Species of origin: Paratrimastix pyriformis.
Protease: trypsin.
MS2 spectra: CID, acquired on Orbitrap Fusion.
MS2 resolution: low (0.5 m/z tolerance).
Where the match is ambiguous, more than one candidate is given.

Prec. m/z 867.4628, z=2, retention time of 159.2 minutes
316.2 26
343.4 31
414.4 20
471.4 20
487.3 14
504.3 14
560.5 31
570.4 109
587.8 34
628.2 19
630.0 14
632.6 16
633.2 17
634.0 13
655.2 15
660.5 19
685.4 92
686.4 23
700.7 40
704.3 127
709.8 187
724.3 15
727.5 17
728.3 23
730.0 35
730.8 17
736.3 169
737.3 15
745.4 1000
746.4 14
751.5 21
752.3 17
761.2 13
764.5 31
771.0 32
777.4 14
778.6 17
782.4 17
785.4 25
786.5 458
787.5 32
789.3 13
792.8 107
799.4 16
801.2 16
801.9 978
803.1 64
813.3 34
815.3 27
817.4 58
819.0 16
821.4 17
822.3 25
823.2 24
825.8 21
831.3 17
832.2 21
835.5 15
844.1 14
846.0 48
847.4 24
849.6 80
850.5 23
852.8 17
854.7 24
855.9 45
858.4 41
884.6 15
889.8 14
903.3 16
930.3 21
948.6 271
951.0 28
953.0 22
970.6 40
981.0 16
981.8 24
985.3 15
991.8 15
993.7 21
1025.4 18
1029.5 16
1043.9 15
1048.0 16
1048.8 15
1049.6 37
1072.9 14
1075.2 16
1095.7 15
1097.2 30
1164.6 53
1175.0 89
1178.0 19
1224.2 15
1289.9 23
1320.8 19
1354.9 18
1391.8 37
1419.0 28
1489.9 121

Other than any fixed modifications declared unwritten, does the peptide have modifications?
Yes, modified as follows: a TMT 6/10/11-plex tag on the N-terminus.

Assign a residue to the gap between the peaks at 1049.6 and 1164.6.
The residue matching the gap of 115.0 is aspartate (D), residue mass 115.0.

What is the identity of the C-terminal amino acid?
Leucine or isoleucine, symbol L/I.

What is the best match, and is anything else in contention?
* (tmt)-LAGVDTPSGFDEALL: 0.99

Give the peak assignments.
316.2 → y3
343.4 → b1
414.4 → b2
560.5 → y5
570.4 → b4
685.4 → b5
686.4 → b5 13C
764.5 → y7
786.5 → b6
787.5 → b6 13C
948.6 → y9
970.6 → b8
1049.6 → y10
1164.6 → y11
1391.8 → y14
1489.9 → b13

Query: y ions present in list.
y3, y5, y7, y9, y10, y11 and y14.

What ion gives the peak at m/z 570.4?
It is b4 at m/z 570.4: the first 4 residues (LAGV), charge 1+.

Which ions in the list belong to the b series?
b1, b2, b4, b5, b6, b8 and b13.